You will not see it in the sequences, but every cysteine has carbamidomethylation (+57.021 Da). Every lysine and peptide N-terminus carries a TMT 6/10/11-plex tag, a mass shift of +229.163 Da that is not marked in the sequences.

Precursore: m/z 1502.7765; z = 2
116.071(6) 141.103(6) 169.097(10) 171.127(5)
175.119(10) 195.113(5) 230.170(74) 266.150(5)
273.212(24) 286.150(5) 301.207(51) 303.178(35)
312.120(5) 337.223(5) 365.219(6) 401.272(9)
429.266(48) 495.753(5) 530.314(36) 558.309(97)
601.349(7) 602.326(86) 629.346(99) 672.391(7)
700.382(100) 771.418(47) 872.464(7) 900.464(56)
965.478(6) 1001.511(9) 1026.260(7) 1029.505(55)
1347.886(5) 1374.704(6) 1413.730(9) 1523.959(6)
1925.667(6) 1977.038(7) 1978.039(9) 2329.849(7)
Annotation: 700.382 [b5] | 629.346 [b4] | 558.309 [b3] | 602.326 [y5] | 230.170 [cleaved tag] | 900.464 [b7] | 1029.505 [b8] | 301.207 [b1] | 429.266 [b2] | 771.418 [b6] | 530.314 [a3] | 303.178 [y2] | 273.212 [a1] | 169.097 [internal PA] | 175.119 [y1] | 401.272 [a2] | 1413.730 [y14] | 1001.511 [a8] | 601.349 [a4] | 872.464 [a7] | 672.391 [a5] | 141.103 [internal PA-CO] | 365.219 [internal PPAV] | 286.150 [y2-NH3] | 266.150 [internal PPA] | 195.113 [internal PP]
Candidate peptides:
#1 AQEAAAEEPPPAVTPAASVSALDLGEQR - highly likely
Mods: only the fixed ones
Formula: C126[13C]4H211N34[15N]O46
Bonds covered: 12 of 27
Taxon: Mus musculus
Observed mass: 3003.538 Da
Order taken from the database: P9-T14, P15-D23, L24-E26

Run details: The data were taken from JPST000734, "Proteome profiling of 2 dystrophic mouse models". In terms of species, the sample is from Mus musculus. Recorded for this sample: strain: C57BL/6 background; material: tibialis anterior muscle; health: mixed: healthy and Duchenne muscular dystrophy models; multiplexed genotypes: wild type, mdx, mdx52 (3 mice each); fraction: IEF fraction 09. Proteins were proteolysed with trypsin. The peptide ions were fragmented by HCD; the mass spectrometer was Q Exactive.